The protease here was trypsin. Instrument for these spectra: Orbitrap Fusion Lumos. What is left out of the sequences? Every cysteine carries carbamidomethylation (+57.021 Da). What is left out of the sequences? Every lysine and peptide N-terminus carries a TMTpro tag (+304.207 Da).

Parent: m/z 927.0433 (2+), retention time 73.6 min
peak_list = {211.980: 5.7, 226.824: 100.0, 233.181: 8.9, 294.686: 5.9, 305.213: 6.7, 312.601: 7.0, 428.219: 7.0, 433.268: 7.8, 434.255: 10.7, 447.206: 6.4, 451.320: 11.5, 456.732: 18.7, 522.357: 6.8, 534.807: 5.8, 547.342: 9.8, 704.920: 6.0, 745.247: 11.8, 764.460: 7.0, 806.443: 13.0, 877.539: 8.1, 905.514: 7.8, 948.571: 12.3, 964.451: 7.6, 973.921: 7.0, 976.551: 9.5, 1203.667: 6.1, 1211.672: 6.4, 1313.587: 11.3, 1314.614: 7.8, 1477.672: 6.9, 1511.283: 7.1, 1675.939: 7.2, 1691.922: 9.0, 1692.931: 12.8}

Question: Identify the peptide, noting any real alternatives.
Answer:
  EIMQVALNQAK (prob. 0.99)

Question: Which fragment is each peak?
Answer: 305.213 (whole tag), 434.255 (b1), 451.320 (y1), 522.357 (y2), 547.342 (b2), 764.460 (y4), 806.443 (b4), 877.539 (y5), 905.514 (b5), 948.571 (y6), 976.551 (b6), 1203.667 (b8)

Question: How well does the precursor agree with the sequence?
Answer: That is an error of -0.9 ppm, since the calculated m/z is 927.0442.

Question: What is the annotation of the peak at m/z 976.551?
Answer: m/z 976.551 is due to b6, that is, the first 6 residues (EIMQVA), charge 1+.

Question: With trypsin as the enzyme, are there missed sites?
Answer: No site was missed.